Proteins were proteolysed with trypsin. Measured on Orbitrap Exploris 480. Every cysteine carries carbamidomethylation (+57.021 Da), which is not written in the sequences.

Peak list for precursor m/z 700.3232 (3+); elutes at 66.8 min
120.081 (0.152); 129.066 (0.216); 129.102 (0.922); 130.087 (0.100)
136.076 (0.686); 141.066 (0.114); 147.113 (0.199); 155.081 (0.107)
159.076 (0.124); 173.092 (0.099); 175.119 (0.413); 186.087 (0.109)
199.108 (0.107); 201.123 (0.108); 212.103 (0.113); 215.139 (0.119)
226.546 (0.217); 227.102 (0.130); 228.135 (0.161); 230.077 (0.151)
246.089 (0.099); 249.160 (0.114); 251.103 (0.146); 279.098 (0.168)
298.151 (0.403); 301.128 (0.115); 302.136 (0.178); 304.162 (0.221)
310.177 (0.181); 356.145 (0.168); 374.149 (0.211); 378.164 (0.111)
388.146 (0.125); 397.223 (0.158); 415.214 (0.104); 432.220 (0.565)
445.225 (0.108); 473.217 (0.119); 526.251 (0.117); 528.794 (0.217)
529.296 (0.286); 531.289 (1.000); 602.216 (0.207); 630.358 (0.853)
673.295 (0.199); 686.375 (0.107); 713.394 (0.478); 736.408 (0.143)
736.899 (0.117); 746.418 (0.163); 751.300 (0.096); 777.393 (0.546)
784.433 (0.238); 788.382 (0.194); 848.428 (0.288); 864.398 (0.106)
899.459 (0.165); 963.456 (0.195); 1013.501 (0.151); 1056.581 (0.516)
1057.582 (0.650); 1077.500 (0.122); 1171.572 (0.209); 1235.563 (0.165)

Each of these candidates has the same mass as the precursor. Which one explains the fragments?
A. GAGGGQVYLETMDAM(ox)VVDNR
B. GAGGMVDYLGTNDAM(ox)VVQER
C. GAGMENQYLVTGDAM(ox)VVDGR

Result: B, GAGGMVDYLGTNDAM(ox)VVQER.

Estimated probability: 99%
Peak assignments: 129.066 = b(2); 136.076 = immonium Y; 141.066 = GT-H2O internal; 159.076 = GT internal; 175.119 = y(1); 186.087 = b(3); 228.135 = VQ internal; 230.077 = ND internal; 246.089 = GGM internal; 251.103 = DY-CO internal; 279.098 = DY internal; 304.162 = y(2); 374.149 = b(5); 378.164 = VDY internal; 388.146 = GTND internal; 432.220 = y(3); 445.225 = a(6); 473.217 = b(6); 531.289 = y(4); 630.358 = y(5); 713.394 = y(6)-CH4SO; 777.393 = y(6); 784.433 = y(7)-CH4SO; 848.428 = y(7); 864.398 = b(9); 899.459 = y(8)-CH4SO; 963.456 = y(8); 1013.501 = y(9)-CH4SO; 1077.500 = y(9); 1171.572 = y(11)-CH4SO; 1235.563 = y(11)